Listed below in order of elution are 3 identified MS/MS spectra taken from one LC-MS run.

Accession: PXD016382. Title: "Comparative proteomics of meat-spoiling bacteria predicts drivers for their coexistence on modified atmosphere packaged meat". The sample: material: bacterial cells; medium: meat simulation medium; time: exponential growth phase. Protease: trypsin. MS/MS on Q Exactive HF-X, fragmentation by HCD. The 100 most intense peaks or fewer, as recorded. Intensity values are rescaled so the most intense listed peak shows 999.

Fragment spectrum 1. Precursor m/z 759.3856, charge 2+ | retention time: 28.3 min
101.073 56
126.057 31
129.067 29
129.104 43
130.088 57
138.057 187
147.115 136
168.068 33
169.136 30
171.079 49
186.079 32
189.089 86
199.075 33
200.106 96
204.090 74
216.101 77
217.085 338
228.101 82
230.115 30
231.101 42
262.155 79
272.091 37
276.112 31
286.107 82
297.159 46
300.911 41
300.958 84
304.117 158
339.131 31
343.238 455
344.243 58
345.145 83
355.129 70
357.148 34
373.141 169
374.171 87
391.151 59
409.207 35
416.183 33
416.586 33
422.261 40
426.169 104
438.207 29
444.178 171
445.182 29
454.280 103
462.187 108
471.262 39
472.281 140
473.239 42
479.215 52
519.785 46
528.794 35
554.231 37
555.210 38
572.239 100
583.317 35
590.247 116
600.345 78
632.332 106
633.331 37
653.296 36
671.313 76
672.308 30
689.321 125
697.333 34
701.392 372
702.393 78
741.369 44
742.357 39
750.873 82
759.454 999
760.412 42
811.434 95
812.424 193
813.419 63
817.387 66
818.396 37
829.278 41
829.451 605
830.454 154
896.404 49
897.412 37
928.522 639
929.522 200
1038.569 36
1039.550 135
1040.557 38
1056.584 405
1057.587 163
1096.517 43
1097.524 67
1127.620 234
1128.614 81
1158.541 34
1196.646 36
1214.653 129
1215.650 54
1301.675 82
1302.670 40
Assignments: 147.12 [y1 +K]; 343.24 [y3 +PV]; 472.28 [y4 +E]; 600.35 [y5 +Q]; 701.39 [y6 +T]; 829.45 [y7 +Q]; 928.52 [y8 +V]; 1056.58 [y9 +Q]; 528.79 [y9++]; 1127.62 [y10 +A]; 1214.65 [y11 +S]; 1301.68 [y12 +S]; 217.09 [b2 +TD]; 304.12 [b3 +S]; 391.15 [b4 +S]; 462.19 [b5 +A]; 590.25 [b6 +Q]; 689.32 [b7 +V]; 817.39 [b8 +Q]; 129.10 [y1-H2O]; 130.09 [y1-NH3]; 583.32 [y5-NH3]; 811.43 [y7-H2O]; 812.42 [y7-NH3]; 1038.57 [y9-H2O]; 1039.55 [y9-NH3]; 519.79 [y9-H2O++]; 1196.65 [y11-H2O]; 199.08 [b2-H2O]; 286.11 [b3-H2O]; 373.14 [b4-H2O]; 444.18 [b5-H2O]; 572.24 [b6-H2O]; 671.31 [b7-H2O]; 189.09 [a2]; 750.87 [precursor-NH3++]; 200.11 [AQ internal]; 230.12 [QT internal]; 374.17 [SSAQ internal]; 101.07 [Imm-Q]; 344.24 [y3 13C]; 445.18 [b5-H2O 13C]; 702.39 [y6 13C]; 818.40 [b8 13C]; 830.45 [y7 13C]; 929.52 [y8 13C]; 1040.56 [y9-NH3 13C]; 1057.59 [y9 13C]; 1128.61 [y10 13C]; 1215.65 [y11 13C]; 1302.67 [y12 13C]
Possible peptides:
1) TDSSAQVQTQEPVK (prob. 99%)

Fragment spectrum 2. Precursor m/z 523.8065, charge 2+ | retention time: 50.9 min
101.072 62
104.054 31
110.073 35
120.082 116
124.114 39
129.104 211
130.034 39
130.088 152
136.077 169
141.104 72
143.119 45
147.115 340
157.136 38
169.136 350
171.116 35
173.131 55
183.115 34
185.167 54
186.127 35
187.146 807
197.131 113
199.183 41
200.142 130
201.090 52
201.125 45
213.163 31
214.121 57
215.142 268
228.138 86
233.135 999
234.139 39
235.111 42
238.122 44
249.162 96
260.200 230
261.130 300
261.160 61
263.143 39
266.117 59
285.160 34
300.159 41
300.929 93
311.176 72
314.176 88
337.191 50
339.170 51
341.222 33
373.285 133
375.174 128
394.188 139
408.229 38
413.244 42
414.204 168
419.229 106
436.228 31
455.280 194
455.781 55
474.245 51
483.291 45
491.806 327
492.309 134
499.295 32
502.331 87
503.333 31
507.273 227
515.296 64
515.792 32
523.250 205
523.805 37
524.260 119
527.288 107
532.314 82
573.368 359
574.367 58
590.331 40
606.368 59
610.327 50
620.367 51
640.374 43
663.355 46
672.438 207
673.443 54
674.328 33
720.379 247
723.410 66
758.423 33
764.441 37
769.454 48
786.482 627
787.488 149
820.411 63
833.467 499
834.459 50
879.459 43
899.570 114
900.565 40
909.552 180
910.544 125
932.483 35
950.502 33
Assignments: 147.12 [y1 +K]; 260.20 [y2 +I]; 373.29 [y3 +I]; 502.33 [y4 +E]; 573.37 [y5 +A]; 672.44 [y6 +V]; 786.48 [y7 +N]; 899.57 [y8 +L]; 261.13 [b2 +M[+15.9949]L]; 375.17 [b3 +N]; 474.25 [b4 +V]; 674.33 [b6 +AE]; 129.10 [y1-H2O]; 130.09 [y1-NH3]; 769.45 [y7-NH3]; 197.13 [b2-CH4SO]; 311.18 [b3-CH4SO]; 610.33 [b6-CH4SO]; 723.41 [b7-CH4SO]; 233.14 [a2]; 491.81 [precursor-CH4SO++]; 515.30 [precursor-NH3++]; 523.81 [precursor++]; 285.16 [NVA internal]; 300.16 [VAE internal]; 314.18 [AEI internal]; 413.24 [VAEI internal]; 414.20 [NVAE internal]; 104.05 [Imm-M]; 234.14 [a2 13C]; 492.31 [precursor-CH4SO++ 13C]; 503.33 [y4 13C]; 574.37 [y5 13C]; 673.44 [y6 13C]; 787.49 [y7 13C]
Possible peptides:
1) M[+15.9949]LNVAEIIK (prob. 99%)
Probably mixed in: TILGMISNAK/2 at m/z 524.31, with 215.14 [b2]; 419.23 [y4]; 532.31 [y5]; 663.36 [y6]; 720.38 [y7]; 833.47 [y8]

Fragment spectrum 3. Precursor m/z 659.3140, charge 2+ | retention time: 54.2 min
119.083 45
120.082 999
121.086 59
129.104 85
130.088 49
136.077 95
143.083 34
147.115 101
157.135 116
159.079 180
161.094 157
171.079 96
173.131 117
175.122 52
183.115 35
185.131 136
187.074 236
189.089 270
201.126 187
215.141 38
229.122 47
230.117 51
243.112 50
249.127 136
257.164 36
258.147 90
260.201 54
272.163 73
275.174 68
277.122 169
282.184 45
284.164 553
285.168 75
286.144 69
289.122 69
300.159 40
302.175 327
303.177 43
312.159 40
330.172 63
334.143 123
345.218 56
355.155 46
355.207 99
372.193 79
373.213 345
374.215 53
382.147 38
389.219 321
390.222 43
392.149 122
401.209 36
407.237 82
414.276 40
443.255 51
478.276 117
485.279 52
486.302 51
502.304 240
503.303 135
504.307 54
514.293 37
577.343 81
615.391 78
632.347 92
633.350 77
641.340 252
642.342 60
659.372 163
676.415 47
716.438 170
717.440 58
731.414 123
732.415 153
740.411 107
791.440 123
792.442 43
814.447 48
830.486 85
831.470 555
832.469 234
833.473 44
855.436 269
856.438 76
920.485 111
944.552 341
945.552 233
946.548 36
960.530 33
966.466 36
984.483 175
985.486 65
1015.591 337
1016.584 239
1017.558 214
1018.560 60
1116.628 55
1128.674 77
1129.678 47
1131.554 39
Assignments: 147.12 [y1 +K]; 260.20 [y2 +L]; 407.24 [y3 +M[+15.9949]]; 478.28 [y4 +A]; 641.34 [y5 +Y]; 740.41 [y6 +V]; 855.44 [y7 +D]; 984.48 [y8 +E]; 1131.55 [y9 +F]; 187.07 [b2 +DA]; 334.14 [b3 +F]; 129.10 [y1-H2O]; 130.09 [y1-NH3]; 414.28 [y4-CH4SO]; 577.34 [y5-CH4SO]; 676.42 [y6-CH4SO]; 791.44 [y7-CH4SO]; 920.49 [y8-CH4SO]; 966.47 [y8-H2O]; 159.08 [a2]; 382.15 [YAM[+15.9949] internal]; 392.15 [FED internal]; 120.08 [Imm-F]; 136.08 [Imm-Y]; 121.09 [Imm-F 13C]; 642.34 [y5 13C]; 792.44 [y7-CH4SO 13C]; 856.44 [y7 13C]; 985.49 [y8 13C]
Possible peptides:
1) DAFEDVYAM[+15.9949]LK (prob. 99%)
Probably mixed in: TSLAIDTILNQK/2 at m/z 658.88, with 189.09 [b2]; 275.17 [y2]; 302.18 [b3]; 373.21 [b4]; 389.22 [y3]; 486.30 [b5]; 502.30 [y4]; 615.39 [y5]; 716.44 [y6]; 831.47 [y7]; 944.55 [y8]; 1015.59 [y9]; 1128.67 [y10]